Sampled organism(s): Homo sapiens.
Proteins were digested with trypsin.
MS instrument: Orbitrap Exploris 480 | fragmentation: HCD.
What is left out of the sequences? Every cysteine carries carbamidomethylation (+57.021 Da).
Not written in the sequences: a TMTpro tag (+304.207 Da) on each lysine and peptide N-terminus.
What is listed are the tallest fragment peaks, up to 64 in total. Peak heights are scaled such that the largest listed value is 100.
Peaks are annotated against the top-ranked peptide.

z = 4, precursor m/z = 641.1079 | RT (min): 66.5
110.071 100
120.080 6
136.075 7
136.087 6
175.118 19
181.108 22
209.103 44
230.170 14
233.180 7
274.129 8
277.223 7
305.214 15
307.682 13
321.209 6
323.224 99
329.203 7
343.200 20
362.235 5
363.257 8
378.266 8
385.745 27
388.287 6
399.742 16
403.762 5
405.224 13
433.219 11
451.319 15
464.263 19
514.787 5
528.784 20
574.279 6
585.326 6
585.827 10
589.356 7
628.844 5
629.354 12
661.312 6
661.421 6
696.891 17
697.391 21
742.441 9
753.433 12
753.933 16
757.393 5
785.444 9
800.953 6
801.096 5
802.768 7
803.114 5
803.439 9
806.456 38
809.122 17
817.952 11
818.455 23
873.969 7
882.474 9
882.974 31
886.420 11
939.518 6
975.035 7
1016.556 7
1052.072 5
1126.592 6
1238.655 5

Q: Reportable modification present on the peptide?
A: Modifications to report: none.

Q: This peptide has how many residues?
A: It contains 17 residues.

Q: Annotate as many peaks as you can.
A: Imm-H 110.071; y9++ iso1 697.391; b4++ 343.200; b7++ 528.784; y1 175.118; b6++ 464.263; y9++ 696.891; y10++ iso1 753.933; b5++ 399.742; whole tag 305.214; b3++ 307.682; y10++ 753.433; y11++ 817.952; y12++ 882.474; y12-NH3++ 873.969; b8++ 585.326; b11++ 757.393; y4++ 403.762; y16-NH3++ 1052.072; b9++ 628.844

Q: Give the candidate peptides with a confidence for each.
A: HATALEELSEQLEQAKR 0.99